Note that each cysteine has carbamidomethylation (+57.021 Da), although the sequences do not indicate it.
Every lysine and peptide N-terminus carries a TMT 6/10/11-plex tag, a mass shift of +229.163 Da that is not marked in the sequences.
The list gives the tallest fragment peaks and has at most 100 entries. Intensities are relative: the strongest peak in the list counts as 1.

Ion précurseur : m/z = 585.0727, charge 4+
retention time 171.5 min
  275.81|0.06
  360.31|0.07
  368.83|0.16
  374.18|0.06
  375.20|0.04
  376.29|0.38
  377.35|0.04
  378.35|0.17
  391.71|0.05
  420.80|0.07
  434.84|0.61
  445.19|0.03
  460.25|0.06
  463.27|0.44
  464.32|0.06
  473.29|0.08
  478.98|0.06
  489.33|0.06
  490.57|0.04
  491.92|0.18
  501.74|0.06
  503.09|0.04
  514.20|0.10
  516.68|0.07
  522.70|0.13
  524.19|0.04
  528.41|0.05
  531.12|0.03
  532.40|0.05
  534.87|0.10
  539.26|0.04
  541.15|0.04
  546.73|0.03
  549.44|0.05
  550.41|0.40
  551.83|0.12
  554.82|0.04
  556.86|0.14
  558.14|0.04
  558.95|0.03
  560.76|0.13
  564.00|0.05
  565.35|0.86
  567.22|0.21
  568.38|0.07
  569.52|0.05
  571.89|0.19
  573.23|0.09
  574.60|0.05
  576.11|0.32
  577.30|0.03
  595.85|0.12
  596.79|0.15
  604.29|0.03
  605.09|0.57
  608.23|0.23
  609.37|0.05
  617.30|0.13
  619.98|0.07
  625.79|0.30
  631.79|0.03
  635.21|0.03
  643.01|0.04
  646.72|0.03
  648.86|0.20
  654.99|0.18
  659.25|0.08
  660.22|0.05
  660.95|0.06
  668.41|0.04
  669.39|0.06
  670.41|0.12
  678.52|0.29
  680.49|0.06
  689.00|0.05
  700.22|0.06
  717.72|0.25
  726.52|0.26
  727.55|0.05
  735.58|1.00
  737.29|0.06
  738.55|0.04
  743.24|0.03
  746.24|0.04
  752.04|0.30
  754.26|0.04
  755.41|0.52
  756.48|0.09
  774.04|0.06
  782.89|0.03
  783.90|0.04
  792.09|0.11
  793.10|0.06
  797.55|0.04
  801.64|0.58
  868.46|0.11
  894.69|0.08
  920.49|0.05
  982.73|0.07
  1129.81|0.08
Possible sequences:
1. YSQFINFPIYVWSSK | almost certain
PTMs: only the fixed ones
Monoisotopic mass: 2336.2611 Da
Mass error: +0.3 ppm
Share of listed intensity explained: 57%
Protein: Endoplasmin (HSP90B1, P14625)
Neutral mass: 2336.262 Da
Fragment matches: 376.29 y1, 463.27 y2, 550.41 y3, 368.83 y4 2+, 605.09 y8 2+, 678.52 y9 2+, 735.58 y10 2+, 792.09 y11 2+, 608.23 b3, 755.41 b4, 378.35 b4 2+, 868.46 b5, 434.84 b5 2+, 491.92 b6 2+, 565.35 b7 2+, 670.41 b9 2+, 752.04 b10 2+, 801.64 b11 2+, 595.85 y8-H2O 2+, 726.52 y10-H2O 2+, 377.35 y1 iso1, 464.32 y2 iso1, 609.37 b3 iso1, 756.48 b4 iso1

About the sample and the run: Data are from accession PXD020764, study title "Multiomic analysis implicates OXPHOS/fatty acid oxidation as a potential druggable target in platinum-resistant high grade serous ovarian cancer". The biological source of the sample is Homo sapiens. Conditions of this sample: material: cells; health: high grade serous ovarian cancer; extract: acetyl-lysine peptide enrichment (acetylome); multiplexed conditions: cell line pairs (platinum-sensitive and resistant), carboplatin 8 h, 24 h or vehicle, plus bridge channel. The proteins were cleaved with trypsin. Instrument: Orbitrap Fusion; fragmentation: CID. Fragments were measured at unit resolution, so match them within 0.5 m/z.